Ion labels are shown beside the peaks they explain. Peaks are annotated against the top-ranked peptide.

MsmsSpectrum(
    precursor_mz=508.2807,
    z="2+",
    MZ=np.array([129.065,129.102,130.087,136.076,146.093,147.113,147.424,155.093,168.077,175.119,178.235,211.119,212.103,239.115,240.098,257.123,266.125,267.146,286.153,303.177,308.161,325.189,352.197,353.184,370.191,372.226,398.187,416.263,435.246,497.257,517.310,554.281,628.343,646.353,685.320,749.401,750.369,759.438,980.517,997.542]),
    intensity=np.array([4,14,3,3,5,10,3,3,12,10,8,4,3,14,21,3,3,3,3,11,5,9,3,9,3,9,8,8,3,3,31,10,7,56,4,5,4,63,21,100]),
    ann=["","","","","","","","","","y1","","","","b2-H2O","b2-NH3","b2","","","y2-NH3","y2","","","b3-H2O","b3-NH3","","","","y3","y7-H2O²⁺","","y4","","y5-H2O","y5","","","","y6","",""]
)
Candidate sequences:
1. QQIETLQR - 0.99
PTMs: none; Calculated mass: 1014.5458 Da; Mass error: +1.0 ppm

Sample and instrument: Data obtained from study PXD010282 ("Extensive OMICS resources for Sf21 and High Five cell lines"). Species listed for the study: Spodoptera frugiperda and Trichoplusia ni. Recorded for this sample: strain: High Five; material: cells; extract: tryptic peptides, high pH reversed-phase prefractionated; method: MaxQuant Andromeda peak list, HCD FTMS. Protease for the digest: trypsin. Where isotope peaks gave a fragment's charge, it was converted to its singly charged m/z.